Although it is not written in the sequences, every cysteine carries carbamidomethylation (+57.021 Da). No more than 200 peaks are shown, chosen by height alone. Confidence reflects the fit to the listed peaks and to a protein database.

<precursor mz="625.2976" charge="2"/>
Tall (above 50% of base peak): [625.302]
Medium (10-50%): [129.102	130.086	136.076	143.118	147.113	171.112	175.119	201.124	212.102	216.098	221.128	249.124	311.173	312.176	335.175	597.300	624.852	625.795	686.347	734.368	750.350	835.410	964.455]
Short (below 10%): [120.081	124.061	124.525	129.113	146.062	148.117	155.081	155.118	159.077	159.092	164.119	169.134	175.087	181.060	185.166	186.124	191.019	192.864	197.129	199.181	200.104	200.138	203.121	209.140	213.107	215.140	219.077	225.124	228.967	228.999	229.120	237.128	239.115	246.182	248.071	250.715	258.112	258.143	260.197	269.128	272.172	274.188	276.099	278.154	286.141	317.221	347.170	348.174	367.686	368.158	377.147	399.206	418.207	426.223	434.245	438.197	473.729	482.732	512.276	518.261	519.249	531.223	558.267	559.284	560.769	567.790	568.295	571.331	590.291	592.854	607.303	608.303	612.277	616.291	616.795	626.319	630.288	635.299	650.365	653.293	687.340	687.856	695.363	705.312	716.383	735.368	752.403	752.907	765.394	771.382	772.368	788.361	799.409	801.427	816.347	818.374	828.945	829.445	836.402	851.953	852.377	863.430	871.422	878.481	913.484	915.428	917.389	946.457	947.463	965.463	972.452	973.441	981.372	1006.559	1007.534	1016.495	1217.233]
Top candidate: DGIETHYVGMK (very strong, 99%)
Modified residues: none
Monoisotopic mass: 1248.5809 Da
Precursor error: -0.2 ppm
Share of listed intensity explained: 41%
Precursor neutral mass: 1248.581 Da
Order not fixed by the main ion series: G2-I3
Ion assignments:
m/z 129.102: y1-H2O+
m/z 130.086: y1-NH3+
m/z 136.076: imm(Y)
m/z 147.113: y1+
m/z 148.117: y1+ 13C
m/z 258.143: a3+
m/z 278.154: y2+
m/z 286.141: b3+
m/z 335.175: y3+
m/z 367.686: y6++
m/z 368.158: int. ETH
m/z 418.207: y7++
m/z 434.245: y4+
m/z 473.729: y8-H2O++
m/z 482.732: y8++
m/z 531.223: int. ETHY
m/z 567.790: y10++
m/z 568.295: y10++ 13C
m/z 597.300: y5+
m/z 616.291: p-H2O++
m/z 616.795: p-NH3++
m/z 625.302: p++
m/z 653.293: b6+
m/z 734.368: y6+
m/z 735.368: y6+ 13C
m/z 788.361: a7+
m/z 816.347: b7+
m/z 818.374: y7-NH3+
m/z 835.410: y7+
m/z 915.428: b8+
m/z 946.457: y8-H2O+
m/z 947.463: y8-H2O+ 13C
m/z 964.455: y8+
m/z 965.463: y8+ 13C
m/z 972.452: b9+

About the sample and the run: Conditions of this sample: organism: Metallosphaera javensis; material: whole cells; treatment: none (host monoculture). Proteins were cut into peptides with trypsin. Instrument used: Orbitrap Exploris 480. Fragmentation used: HCD.